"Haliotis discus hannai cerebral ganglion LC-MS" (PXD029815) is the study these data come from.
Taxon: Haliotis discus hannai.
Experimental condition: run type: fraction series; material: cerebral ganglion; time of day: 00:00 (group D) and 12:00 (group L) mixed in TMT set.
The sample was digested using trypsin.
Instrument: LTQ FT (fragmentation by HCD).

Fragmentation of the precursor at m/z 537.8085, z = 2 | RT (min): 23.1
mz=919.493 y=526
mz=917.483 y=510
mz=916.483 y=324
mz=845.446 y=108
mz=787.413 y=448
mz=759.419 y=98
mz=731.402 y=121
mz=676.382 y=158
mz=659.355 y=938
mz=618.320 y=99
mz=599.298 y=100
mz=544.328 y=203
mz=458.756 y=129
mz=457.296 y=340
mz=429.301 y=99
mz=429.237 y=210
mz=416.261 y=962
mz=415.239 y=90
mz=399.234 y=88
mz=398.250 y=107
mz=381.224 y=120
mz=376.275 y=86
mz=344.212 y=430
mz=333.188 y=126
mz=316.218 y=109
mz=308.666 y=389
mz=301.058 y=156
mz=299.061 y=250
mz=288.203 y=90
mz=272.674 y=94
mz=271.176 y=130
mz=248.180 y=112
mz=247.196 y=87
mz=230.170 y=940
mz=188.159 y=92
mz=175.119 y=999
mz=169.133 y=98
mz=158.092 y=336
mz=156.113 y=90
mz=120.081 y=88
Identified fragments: 158.092 [y1-NH3], 175.119 [y1], 230.170 [whole tag], 271.176 [y2-NH3], 288.203 [y2], 316.218 [a1], 344.212 [b1], 398.250 [y3-H2O], 399.234 [y3-NH3], 416.261 [y3], 429.301 [a2], 457.296 [b2], 544.328 [b3], 618.320 [y5], 659.355 [b4], 731.402 [y6], 759.419 [a5], 787.413 [b5]
Best hit: [TMT6plex]-NLSDQLR
Certainty: 0.95
Mods: a TMT 6/10/11-plex tag on the N-terminus | Monoisotopic mass: 1073.6032 Da | Precursor error: -0.7 ppm | Share of listed intensity explained: 62% | Bonds covered: 6 of 6 | Source protein: Paramyosin (A0A286QYA2) | Location: 426-432 | Neutral mass: 1073.602 Da | Order not shown by the fragments: none